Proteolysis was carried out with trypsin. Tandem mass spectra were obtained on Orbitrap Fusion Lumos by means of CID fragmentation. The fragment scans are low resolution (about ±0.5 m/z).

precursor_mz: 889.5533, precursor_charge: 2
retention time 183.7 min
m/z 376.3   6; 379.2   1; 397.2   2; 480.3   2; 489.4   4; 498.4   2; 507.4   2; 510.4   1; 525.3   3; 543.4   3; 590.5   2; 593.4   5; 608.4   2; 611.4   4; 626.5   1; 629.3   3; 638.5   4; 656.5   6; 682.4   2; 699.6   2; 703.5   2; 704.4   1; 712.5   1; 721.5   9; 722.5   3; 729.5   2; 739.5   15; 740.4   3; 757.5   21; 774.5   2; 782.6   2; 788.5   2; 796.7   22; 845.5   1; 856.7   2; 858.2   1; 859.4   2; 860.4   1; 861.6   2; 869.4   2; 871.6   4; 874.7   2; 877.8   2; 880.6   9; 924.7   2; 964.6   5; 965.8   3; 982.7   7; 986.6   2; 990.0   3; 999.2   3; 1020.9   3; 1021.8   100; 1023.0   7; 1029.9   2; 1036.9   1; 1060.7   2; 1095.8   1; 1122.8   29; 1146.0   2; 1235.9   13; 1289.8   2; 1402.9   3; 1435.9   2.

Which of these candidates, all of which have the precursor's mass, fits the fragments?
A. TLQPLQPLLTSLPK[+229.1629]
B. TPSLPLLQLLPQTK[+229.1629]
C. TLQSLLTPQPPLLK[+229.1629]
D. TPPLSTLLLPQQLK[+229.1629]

Option C: TLQSLLTPQPPLLK[+229.1629].

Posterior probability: 99%
Assigned peaks: 1021.8 (y(7)), 1122.8 (y(8)), 796.7 (y(5)), 757.5 (b(7)), 739.5 (b(7)-H2O), 1235.9 (y(9)), 880.6 (precursor-H2O++), 982.7 (b(9)), 376.3 (y(1)), 656.5 (b(6)), 964.6 (b(9)-H2O), 638.5 (b(6)-H2O), 489.4 (y(2)), 1402.9 (b(13)), 543.4 (b(5)), 525.3 (b(5)-H2O), 924.7 (y(6))